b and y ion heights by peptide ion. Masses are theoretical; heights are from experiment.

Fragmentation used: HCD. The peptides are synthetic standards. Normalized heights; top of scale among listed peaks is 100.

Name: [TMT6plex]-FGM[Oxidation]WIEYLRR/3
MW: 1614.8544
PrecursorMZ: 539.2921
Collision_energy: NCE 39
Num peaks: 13
175.119 16 y_1
304.187 10 y_4++
368.709 2 y_5++
377.239 2 b_1
425.251 2 y_6++
434.260 5 b_2
444.304 2 y_3
518.290 100 y_7++
581.295 8 b_3
607.367 3 y_4
736.410 4 y_5
767.375 3 b_4
849.494 2 y_6

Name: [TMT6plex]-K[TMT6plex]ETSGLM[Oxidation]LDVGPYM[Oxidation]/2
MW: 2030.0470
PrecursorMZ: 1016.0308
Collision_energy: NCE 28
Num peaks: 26
166.053 11 y_1
329.117 15 y_2
426.169 66 y_3
483.191 100 y_4
582.259 19 y_5
587.428 5 b_1
611.349 7 b_7++
667.891 5 b_8++
697.286 5 y_6
716.471 5 b_2
725.405 51 b_9++
774.939 33 b_10++
803.450 26 b_11++
810.370 2 y_7
817.518 3 b_3
851.976 3 b_12++
904.550 4 b_4
933.508 15 b_13++
957.406 1 y_8
961.572 3 b_5
1074.656 8 b_6
1221.691 5 b_7
1334.775 4 b_8
1449.802 15 b_9
1548.871 12 b_10
1605.892 7 b_11

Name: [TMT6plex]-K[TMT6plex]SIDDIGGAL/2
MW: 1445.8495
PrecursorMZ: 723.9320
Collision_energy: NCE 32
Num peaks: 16
132.102 3 y_1
203.139 4 y_2
317.182 2 y_4
430.266 1 y_5
509.303 100 b_5++
565.845 27 b_6++
587.428 3 b_1
594.355 27 b_7++
622.866 58 b_8++
658.385 66 b_9++
787.544 1 b_3
902.571 2 b_4
1017.598 5 b_5
1130.682 3 b_6
1187.704 2 b_7
1244.725 1 b_8

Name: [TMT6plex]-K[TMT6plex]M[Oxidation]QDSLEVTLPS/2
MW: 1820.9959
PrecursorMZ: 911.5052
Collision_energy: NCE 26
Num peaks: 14
203.103 40 y_2
316.187 5 y_3
587.428 1 b_1
589.336 4 b_6++
653.857 30 b_7++
703.392 41 b_8++
753.916 100 b_9++
810.458 64 b_10++
858.984 2 b_11++
977.549 1 b_4
1306.708 2 b_7
1405.776 2 b_8
1506.824 2 b_9
1619.908 3 b_10

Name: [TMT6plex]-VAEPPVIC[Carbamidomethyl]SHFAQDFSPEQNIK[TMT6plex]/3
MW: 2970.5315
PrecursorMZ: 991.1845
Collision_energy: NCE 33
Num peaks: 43
329.239 27 b_1
376.276 53 y_1
400.276 21 b_2
479.282 5 y_6++
489.360 16 y_2
522.798 1 y_7++
529.318 100 b_3
603.403 21 y_3
626.371 13 b_4
660.353 61 b_10++
717.875 1 y_10++
731.461 20 y_4
733.887 58 b_11++
769.405 49 b_12++
822.492 36 b_6
826.928 1 y_12++
833.435 25 b_13++
860.504 6 y_5
890.948 55 b_14++
895.457 8 y_13++
935.576 24 b_7
938.973 3 y_14++
957.557 84 y_6
964.482 18 b_15++
1007.998 17 b_16++
1018.989 3 y_15++
1044.589 37 y_7
1075.531 3 y_16++
1095.607 12 b_8
1121.046 3 b_18++
1173.591 2 y_18++
1182.639 23 b_9
1185.075 2 b_19++
1191.657 27 y_8
1222.118 16 y_19++
1242.097 3 b_20++
1298.639 1 b_21++
1306.684 17 y_9
1319.698 3 b_10
1322.157 1 y_21++
1434.743 11 y_10
1505.780 15 y_11
1652.848 8 y_12

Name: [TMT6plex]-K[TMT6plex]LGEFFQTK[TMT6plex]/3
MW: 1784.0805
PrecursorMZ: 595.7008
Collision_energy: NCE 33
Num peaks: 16
294.218 20 b_1++
350.760 20 b_2++
376.276 40 y_1
379.270 20 b_3++
443.792 100 b_4++
477.323 80 y_2
517.326 87 b_5++
590.860 93 b_6++
605.382 73 y_3
654.889 73 b_7++
705.413 27 b_8++
752.450 40 y_4
886.576 13 b_4
899.519 27 y_5
1033.645 13 b_5
1085.583 7 y_7

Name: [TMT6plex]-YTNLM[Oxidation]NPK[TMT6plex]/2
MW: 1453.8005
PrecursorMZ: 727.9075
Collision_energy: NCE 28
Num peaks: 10
393.234 57 b_1
473.328 100 y_2
494.281 29 b_2
587.371 29 y_3
608.324 14 b_3
721.408 43 b_4
734.407 14 y_4
868.444 14 b_5
982.487 29 b_6
1062.582 29 y_7

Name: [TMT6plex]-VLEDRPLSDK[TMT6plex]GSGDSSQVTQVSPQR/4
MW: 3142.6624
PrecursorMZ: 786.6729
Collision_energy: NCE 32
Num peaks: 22
175.119 33 y_1
400.230 17 y_3
421.750 33 b_5++
487.262 50 y_4
571.365 33 b_3
586.331 50 y_5
627.848 33 b_9++
643.354 100 b_14+++
686.392 33 b_4
701.376 17 b_16+++
714.389 33 y_6
744.062 67 b_17+++
777.085 67 b_18+++
810.767 33 b_19+++
815.437 83 y_7
853.454 17 b_20+++
858.442 33 y_22+++
914.505 33 y_8
915.487 17 b_22+++
945.498 33 y_16++
1151.595 33 y_20++
1216.628 33 y_11

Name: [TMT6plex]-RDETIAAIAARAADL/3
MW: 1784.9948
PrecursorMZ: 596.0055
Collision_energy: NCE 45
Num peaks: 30
132.102 12 y_1
193.639 15 b_1++
247.129 15 y_2
251.153 78 b_2++
315.674 92 b_3++
366.198 63 b_4++
386.271 10 b_1
400.735 10 y_8++
422.740 47 b_5++
436.253 5 y_9++
458.258 80 b_6++
471.772 4 y_10++
493.777 78 b_7++
501.298 15 b_2
545.304 4 y_5
550.319 36 b_8++
585.838 24 b_9++
616.341 19 y_6
621.356 3 b_10++
630.341 16 b_3
687.378 100 y_7
731.389 20 b_4
800.462 31 y_8
844.473 17 b_5
871.500 28 y_9
915.510 19 b_6
942.537 34 y_10
986.547 20 b_7
1055.621 3 y_11
1156.668 3 y_12